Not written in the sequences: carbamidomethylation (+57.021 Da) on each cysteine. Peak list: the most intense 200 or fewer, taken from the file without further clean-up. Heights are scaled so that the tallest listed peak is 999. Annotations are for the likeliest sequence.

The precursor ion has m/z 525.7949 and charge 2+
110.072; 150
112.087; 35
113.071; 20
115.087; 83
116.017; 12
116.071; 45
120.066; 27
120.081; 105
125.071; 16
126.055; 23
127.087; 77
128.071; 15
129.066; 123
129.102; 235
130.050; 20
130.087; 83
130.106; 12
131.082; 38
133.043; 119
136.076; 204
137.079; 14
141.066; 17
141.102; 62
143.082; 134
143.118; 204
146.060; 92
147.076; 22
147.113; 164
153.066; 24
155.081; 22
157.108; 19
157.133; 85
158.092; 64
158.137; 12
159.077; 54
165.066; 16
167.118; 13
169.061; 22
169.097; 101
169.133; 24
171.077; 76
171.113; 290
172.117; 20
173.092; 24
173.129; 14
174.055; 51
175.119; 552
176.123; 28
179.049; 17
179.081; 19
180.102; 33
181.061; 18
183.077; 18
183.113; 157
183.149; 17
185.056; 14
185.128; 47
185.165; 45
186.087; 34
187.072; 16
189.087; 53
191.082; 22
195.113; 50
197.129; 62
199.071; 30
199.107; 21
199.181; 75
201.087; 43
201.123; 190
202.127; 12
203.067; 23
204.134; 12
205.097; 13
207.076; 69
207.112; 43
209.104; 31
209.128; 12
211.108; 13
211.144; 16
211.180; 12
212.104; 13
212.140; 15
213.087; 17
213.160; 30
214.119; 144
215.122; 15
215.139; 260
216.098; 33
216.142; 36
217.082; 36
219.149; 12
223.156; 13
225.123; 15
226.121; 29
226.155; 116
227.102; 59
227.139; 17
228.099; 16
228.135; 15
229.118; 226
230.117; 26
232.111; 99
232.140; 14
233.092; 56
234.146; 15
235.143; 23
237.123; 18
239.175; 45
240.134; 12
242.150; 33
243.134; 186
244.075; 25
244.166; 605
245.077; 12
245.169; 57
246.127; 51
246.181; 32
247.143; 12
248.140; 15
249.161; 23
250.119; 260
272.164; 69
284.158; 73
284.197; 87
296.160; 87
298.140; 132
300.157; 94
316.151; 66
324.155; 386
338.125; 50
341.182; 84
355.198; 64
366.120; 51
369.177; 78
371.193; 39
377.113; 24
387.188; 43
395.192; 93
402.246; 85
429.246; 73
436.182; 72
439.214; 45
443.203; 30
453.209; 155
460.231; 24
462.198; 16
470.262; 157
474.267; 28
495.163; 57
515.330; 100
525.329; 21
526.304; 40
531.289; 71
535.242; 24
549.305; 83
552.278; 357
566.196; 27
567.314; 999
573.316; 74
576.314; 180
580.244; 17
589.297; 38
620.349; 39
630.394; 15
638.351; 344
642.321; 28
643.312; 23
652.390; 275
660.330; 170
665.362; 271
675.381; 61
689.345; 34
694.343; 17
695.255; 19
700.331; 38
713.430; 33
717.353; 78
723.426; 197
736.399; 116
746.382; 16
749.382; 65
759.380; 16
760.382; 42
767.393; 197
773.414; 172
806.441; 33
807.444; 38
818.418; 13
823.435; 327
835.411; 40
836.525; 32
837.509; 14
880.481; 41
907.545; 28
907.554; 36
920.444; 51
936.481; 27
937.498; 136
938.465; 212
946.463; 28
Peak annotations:
147.113	y1 +K
244.166	y2 +P
470.262	y4 +PE
567.314	y5 +P
284.158	y5^2+
638.351	y6 +A
767.393	y7 +E
880.481	y8 +L
937.498	y9 +G
171.113	b2 +LG
284.197	b3 +L
129.102	y1-18
130.087	y1-17
226.155	y2-18
227.139	y2-17
355.198	y3-18
549.305	y5-18
749.382	y7-18
143.118	a2
298.140	internal EAP
300.157	internal GLE
324.155	internal PPE
371.193	internal GLEA
395.192	internal EAPP
130.106	y1-18 isotope
172.117	b2 isotope
245.169	y2 isotope
Likeliest peptide: LGLEAPPEPK (firm, 99%)
Mass error: -0.4 ppm
Stretches of unproven order: P7-E8

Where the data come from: Organisms in this study: Spodoptera frugiperda and Trichoplusia ni. Sample conditions: strain: Sf21; material: cells; extract: tryptic peptides, high pH reversed-phase prefractionated; method: MaxQuant Andromeda peak list, HCD FTMS. Cleaved with trypsin. Fragment peaks have been charge-reduced to 1+ wherever their charge could be determined.